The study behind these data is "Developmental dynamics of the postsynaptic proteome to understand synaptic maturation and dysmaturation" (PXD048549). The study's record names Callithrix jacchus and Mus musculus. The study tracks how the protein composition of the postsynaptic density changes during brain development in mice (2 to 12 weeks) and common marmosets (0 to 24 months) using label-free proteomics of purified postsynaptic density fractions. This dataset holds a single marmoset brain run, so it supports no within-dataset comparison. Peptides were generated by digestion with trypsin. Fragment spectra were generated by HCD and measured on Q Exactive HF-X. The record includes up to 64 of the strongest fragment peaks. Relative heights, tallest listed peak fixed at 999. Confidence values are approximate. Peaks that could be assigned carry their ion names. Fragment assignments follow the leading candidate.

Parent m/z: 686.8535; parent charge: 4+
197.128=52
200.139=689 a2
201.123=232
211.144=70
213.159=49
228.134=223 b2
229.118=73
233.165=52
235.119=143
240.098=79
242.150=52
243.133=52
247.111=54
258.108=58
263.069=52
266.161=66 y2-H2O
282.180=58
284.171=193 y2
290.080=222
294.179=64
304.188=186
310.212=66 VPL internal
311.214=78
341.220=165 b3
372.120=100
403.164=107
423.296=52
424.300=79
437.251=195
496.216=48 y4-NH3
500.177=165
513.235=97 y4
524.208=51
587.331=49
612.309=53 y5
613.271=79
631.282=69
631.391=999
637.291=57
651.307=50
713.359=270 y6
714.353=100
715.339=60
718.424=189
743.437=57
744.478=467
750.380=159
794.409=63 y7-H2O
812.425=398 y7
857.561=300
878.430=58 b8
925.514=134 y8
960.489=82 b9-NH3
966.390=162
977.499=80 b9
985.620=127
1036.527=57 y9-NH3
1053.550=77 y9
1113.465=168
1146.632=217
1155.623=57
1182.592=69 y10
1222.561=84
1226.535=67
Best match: NLLLGDHDVPLTC[Carboxymethyl]IEQIVTVNDHK 0.99
PTMs: carboxymethylation on C13; Precursor mass error: -0.1 ppm; Bonds covered: 12 of 23; Source protein: Myotubularin-related protein 10 (MTMR10, A0A8J8XUQ1); Position in protein: 92-115; Taxon: Callithrix jacchus